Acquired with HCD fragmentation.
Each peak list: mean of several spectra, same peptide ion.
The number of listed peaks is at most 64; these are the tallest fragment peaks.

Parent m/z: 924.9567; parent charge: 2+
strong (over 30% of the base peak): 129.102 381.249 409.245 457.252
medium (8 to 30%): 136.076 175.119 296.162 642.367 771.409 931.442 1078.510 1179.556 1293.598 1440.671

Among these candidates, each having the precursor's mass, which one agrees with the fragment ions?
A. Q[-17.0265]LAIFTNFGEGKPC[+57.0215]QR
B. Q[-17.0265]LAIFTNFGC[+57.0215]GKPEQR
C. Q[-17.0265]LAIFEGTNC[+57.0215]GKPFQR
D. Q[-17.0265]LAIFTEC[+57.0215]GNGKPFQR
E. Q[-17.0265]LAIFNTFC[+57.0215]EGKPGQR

Final answer: E, Q[-17.0265]LAIFNTFC[+57.0215]EGKPGQR.

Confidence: firm
Labelled peaks: 457.252 (y4), 381.249 (a4), 409.245 (b4), 1293.598 (y11), 931.442 (y8), 1078.510 (b9), 175.119 (y1), 1179.556 (y10), 642.367 (y6), 1440.671 (y12), 771.409 (b7), 296.162 (b3)